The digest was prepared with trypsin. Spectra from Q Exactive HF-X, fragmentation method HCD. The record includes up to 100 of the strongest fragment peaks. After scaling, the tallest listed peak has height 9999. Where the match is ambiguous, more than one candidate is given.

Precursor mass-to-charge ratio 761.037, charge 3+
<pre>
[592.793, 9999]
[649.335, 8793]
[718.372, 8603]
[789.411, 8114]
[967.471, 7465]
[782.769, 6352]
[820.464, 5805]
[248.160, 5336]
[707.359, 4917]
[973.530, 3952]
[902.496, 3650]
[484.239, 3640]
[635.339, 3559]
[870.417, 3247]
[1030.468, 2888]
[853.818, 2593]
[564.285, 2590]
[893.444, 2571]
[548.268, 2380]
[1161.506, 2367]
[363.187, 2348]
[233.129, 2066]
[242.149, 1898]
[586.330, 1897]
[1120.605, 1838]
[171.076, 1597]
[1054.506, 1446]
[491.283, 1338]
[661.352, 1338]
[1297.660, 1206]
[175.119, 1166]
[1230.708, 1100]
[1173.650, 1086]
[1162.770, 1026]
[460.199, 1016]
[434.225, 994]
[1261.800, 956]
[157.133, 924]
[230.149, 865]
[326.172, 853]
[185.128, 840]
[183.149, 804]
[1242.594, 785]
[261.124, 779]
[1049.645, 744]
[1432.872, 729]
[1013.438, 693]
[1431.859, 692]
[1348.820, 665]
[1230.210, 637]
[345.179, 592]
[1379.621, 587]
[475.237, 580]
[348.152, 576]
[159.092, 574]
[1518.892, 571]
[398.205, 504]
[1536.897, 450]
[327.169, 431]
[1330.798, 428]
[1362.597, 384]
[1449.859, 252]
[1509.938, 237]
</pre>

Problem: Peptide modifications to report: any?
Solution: No, nothing to report.

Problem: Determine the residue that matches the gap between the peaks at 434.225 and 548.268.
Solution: The spacing of 114.043 matches asparagine (N), whose residue mass is 114.043.

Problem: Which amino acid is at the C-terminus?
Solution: Lysine, K.

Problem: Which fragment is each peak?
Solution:
y3 +SEK	363.19
y4 +A	434.23
y5 +N	548.27
y6 +I	661.35
y7 +G	718.37
y8 +A	789.41
y9 +I	902.50
y10 +A	973.53
y11 +F	1120.61
b2 +IQ	242.15
b9	1030.47
b10 +M	1161.51
b12 +FA	1379.62
y3-H2O	345.18
b4-H2O	398.21
b9-NH3	1013.44
b12-NH3	1362.60

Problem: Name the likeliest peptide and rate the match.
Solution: IQSSLEEENMFAIAGINASEK
Est. probability: 99%